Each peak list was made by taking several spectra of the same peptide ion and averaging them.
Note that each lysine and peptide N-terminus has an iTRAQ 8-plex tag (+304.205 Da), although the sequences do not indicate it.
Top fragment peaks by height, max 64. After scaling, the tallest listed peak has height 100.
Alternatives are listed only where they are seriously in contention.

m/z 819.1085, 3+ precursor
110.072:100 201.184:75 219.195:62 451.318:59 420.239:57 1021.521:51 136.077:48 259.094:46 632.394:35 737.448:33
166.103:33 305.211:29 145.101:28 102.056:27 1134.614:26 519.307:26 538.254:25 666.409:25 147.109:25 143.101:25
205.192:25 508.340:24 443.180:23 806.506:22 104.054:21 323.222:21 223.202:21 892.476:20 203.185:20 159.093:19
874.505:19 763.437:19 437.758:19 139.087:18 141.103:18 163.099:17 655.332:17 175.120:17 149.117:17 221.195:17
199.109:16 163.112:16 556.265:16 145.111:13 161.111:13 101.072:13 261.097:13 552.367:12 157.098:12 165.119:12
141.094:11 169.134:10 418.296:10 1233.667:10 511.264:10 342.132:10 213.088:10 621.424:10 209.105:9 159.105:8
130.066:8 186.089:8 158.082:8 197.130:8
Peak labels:
- imm H, 110.07
- y1, 451.32
- b1, 420.24
- b6, 1021.52
- imm Y, 136.08
- b3, 632.39
- y4, 737.45
- cleaved tag, 305.21
- imm E, 102.06
- b7, 1134.61
- b2, 519.31
- y3, 666.41
- imm M, 104.05
- b5, 892.48
- y5, 874.51
- b4, 763.44
- y5^2, 437.76
- y2, 552.37
- b8, 1233.67
Rank 1: DVLMEEIVANYHANTK (99%)
Molecular formula: C94[13C]14H175N27[15N]2O33S; Monoisotopic mass: 2454.3038 Da; Intensity explained: 43%; Protein: Phosphate acetyltransferase (pta, P0A9M8); Protein's organism: Escherichia coli; Order not fixed by the main ion series: A9-Y11

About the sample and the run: Sample from Escherichia coli. Fragmentation used: HCD.